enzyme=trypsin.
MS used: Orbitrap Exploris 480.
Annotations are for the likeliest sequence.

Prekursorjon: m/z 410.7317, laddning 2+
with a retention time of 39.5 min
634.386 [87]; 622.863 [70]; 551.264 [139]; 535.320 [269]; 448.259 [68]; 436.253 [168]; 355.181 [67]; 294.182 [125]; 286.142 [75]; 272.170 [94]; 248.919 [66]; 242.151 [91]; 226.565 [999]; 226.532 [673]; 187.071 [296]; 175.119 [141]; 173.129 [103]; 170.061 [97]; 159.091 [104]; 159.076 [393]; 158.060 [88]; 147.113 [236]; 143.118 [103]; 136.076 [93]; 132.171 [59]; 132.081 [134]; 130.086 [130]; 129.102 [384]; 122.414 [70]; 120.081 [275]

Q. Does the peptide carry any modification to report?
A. None.

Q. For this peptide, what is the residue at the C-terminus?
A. That is lysine (K).

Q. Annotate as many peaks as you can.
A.
- y1+, 147.11
- y2+, 294.18
- y4+, 436.25
- y5+, 535.32
- y6+, 634.39
- b2+, 187.07
- b3+, 286.14
- y1-H2O+, 129.10
- y1-NH3+, 130.09
- a2+, 159.08
- int. VAA, 242.15
- F immonium, 120.08

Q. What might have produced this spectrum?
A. DAVVAAFK (confidence 99%)

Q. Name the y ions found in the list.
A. y1, y2, y4, y5 and y6.

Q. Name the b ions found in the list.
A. b2 and b3.

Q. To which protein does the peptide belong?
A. alpha-1,2-Mannosidase (DAEQUDRAFT_722038, A0A165TGY4, Daedalea quercina), residues 94 to 101; number of other genes with the same peptide: 1.

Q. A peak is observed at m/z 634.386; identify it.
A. The annotation at m/z 634.386 is y6+, which stands for the last 6 residues (VVAAFK), charge 1+.